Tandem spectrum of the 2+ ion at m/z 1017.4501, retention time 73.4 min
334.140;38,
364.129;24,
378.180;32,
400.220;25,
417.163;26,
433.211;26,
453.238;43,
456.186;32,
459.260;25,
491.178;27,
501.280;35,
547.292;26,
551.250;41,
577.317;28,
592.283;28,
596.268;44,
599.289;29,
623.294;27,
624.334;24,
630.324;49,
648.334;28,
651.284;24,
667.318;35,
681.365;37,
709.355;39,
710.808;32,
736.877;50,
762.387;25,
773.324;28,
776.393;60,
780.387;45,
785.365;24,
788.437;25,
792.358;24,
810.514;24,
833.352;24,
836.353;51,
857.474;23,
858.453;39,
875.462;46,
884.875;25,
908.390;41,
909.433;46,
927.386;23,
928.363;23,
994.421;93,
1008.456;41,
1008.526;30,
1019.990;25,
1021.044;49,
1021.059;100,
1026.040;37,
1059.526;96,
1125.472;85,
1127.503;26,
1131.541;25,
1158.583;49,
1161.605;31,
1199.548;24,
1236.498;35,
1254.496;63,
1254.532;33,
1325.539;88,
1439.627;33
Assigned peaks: 994.421 = y_9, 1325.539 = y_12, 1125.472 = y_10, 1254.496 = y_11, 836.353 = y_7, 909.433 = b_8, 780.387 = b_7, 596.268 = b_5, 1008.456 = precursor-H2O^2+, 709.355 = b_6, 334.140 = b_3, 1236.498 = y_11-H2O, 378.180 = y_3, 710.808 = y_13-H2O^2+, 433.211 = b_4, 1127.503 = b_10, 762.387 = b_7-H2O
Interpretation: GFEVYLAEMSADNQTC(+71.04)GK
Reliability: 0.99
Calculated mass: 2032.8870 Da
Error: -0.7 ppm
Cleavages seen: 10 of 17
Source protein: YLP motif-containing protein 1 (YLPM1, P49750)
Observed mass: 2032.886 Da
Residues whose order the peaks leave open: G1-E3, D12-T15, C16-K18

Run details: Species: Homo sapiens. The sample: material: cerebral cortex; clinical group: chronic traumatic encephalopathy; extract: sarkosyl-insoluble fraction. Cleaved with trypsin. The instrument in this experiment was timsTOF Pro.